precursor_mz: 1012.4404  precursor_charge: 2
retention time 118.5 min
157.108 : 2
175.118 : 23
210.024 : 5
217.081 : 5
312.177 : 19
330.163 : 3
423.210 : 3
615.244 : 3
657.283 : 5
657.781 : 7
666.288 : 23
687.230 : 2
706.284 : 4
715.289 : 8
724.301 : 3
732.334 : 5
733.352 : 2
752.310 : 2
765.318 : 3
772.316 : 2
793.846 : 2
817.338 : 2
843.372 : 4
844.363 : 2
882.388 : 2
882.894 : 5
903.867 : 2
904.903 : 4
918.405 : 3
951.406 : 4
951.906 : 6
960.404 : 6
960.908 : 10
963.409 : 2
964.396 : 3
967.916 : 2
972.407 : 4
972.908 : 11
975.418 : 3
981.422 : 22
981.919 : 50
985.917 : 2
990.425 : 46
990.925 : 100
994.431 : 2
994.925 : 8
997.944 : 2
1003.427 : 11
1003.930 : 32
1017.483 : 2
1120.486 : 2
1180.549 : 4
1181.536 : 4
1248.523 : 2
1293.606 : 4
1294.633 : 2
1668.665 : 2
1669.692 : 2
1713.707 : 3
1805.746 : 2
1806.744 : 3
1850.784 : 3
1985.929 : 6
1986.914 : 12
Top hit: SELFTDIYVGEQYEHR and a potassium ion in place of a proton (+37.956 Da), position not fixed by the fragments
Assignment confidence: 90%
Observed mass: 2022.866 Da
Labelled peaks:
157.108 y1-H2O
175.118 y1
217.081 b2
312.177 y2
330.163 b3
423.210 y3-H2O
715.289 y11-NH3²⁺
732.334 y5
765.318 y12-H2O²⁺
843.372 y6-H2O
844.363 b7
918.405 y7
960.404 y15-NH3²⁺
960.908 y15-NH3²⁺+i
1003.427 precursor-H2O²⁺
1003.930 precursor-NH3²⁺
1017.483 y8
1180.549 y9
1293.606 y10

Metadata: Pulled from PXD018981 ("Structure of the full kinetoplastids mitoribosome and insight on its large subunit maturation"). Organisms in this study: Leishmania tarentolae and Trypanosoma cruzi cruzi. Cleavage enzyme: trypsin. MS instrument: Q Exactive.